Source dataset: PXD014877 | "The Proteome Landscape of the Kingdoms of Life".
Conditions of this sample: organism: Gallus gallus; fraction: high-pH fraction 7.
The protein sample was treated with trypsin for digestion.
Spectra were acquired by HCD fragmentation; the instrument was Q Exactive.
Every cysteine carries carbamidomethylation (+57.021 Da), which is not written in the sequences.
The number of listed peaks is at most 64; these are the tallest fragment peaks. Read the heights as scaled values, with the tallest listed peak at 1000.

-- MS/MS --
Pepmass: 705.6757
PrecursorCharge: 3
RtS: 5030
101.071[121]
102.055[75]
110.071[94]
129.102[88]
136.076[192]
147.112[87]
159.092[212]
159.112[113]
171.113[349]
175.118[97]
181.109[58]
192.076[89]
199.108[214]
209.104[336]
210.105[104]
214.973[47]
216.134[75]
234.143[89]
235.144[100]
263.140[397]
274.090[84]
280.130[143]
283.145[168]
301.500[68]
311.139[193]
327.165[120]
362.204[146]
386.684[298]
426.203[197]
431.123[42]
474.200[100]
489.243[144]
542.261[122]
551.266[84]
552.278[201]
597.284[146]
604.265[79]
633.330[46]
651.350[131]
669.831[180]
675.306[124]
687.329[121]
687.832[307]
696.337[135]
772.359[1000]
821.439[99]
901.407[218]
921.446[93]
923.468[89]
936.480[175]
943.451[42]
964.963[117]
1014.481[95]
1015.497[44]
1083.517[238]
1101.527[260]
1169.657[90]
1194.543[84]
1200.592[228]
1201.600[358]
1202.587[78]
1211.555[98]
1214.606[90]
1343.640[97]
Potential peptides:
- WSSTRPEVASIEPADQGER 0.99
Precursor error: +1.1 ppm
Share of listed intensity explained: 36%
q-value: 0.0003
Species: Gallus gallus
Neutral mass: 2114.005 Da
Order not fixed by the main ion series: S3-V8, Q16-E18
Labelled peaks: 101.071 -> immonium Q; 102.055 -> immonium E; 159.092 -> immonium W; 175.118 -> y1; 386.684 -> y7^2; 489.243 -> y4; 542.261 -> b10-H2O^2; 551.266 -> b10^2; 604.265 -> y5; 675.306 -> y6; 772.359 -> y7; 901.407 -> y8; 921.446 -> y17^2; 943.451 -> b8; 964.963 -> y18^2; 1014.481 -> b9; 1083.517 -> b10-H2O; 1101.527 -> b10; 1214.606 -> b11; 1343.640 -> b12